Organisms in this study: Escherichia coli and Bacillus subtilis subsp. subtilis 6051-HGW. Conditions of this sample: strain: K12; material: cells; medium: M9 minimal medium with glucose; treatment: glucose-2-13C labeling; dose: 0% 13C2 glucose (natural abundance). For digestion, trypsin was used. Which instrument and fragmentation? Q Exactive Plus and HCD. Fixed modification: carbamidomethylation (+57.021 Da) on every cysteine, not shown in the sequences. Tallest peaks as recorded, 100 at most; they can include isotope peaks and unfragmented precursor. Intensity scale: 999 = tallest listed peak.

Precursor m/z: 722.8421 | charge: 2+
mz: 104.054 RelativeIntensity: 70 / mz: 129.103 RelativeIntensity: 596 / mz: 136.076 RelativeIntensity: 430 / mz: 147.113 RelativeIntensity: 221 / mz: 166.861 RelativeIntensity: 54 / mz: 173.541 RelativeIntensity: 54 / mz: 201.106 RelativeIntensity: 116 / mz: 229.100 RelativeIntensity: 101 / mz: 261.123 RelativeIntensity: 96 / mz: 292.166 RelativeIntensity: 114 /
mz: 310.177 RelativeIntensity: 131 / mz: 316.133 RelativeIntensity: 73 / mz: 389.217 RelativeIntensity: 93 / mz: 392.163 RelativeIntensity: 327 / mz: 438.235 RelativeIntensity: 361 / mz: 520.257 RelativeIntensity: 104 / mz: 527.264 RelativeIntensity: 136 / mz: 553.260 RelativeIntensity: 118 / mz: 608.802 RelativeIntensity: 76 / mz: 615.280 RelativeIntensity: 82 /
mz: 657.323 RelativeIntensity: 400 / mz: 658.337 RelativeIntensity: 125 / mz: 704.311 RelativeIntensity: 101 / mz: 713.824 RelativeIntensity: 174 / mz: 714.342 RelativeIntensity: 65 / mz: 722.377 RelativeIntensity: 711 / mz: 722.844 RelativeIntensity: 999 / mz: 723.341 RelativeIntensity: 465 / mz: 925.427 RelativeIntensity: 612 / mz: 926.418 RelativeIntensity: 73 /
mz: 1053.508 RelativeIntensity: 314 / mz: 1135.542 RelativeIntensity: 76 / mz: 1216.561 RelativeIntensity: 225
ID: MPYKGSVEN[Deamidated]GAYK
Reliability: confident, 99%
PTMs: deamidation on N9
Elemental formula: C64H97N15O21S
Mass error: -0.5 ppm
Cleavages seen: 8 of 12
Source protein: Outer membrane protein A (ompA, P0A911)
Location: 82-94
Precursor neutral mass: 1443.670 Da
Order not shown by the fragments: G5-E8, G10-A11
Explained peaks: [(147.113, "y1"), (310.177, "y2"), (438.235, "y4"), (553.260, "y5"), (925.427, "y9"), (1053.508, "y10"), (527.264, "y10^2"), (608.802, "y11^2"), (657.323, "y12^2"), (229.100, "b2"), (392.163, "b3"), (520.257, "b4"), (129.103, "y1-H2O"), (292.166, "y2-H2O"), (201.106, "a2"), (713.824, "precursor-H2O^2"), (714.342, "precursor-NH3^2"), (722.844, "precursor^2"), (261.123, "int(PY)"), (389.217, "int(PYK)"), (104.054, "immonium M"), (136.076, "immonium Y"), (723.341, "precursor^2 isotope")]